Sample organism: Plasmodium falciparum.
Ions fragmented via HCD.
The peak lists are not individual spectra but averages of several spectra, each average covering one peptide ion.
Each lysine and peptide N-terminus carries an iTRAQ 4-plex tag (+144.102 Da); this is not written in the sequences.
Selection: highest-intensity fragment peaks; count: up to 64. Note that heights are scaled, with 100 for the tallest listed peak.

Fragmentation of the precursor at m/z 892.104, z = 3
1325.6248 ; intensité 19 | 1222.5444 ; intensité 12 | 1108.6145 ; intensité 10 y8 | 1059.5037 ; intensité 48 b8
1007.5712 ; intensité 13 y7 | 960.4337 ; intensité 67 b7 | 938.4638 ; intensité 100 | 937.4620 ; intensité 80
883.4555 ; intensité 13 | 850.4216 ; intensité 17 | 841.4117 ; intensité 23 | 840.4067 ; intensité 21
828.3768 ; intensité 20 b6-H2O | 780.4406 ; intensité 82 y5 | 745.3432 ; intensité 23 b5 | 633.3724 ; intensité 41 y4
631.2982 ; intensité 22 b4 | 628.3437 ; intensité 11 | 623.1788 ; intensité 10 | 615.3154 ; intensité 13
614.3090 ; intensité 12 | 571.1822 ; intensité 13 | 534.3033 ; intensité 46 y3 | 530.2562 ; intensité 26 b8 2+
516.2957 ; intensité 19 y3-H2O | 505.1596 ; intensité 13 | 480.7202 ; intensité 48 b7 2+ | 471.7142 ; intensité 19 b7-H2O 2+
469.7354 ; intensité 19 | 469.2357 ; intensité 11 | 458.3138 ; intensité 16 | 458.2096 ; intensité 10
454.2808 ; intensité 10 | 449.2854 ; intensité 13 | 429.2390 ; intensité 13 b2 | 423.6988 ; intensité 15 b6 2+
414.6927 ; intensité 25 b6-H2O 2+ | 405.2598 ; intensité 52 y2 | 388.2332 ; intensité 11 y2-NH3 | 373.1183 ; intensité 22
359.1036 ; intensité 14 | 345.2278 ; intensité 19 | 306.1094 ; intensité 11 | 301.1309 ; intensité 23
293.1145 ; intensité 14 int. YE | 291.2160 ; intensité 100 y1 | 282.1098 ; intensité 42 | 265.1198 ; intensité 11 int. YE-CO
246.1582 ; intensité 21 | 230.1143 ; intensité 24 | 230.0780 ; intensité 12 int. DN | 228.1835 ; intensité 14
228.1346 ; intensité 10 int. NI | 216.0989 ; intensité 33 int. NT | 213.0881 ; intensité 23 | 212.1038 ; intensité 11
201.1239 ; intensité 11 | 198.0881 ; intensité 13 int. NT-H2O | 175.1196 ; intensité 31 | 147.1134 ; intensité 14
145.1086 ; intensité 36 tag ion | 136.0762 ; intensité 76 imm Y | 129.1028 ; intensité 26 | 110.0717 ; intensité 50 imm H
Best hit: HFSDNTNVYETNTNIFVENK
How sure: very high, 99%
Formula: C112[13C]6H176N30[15N]2O39 | Explained intensity: 56% | Bond coverage: 13 of 19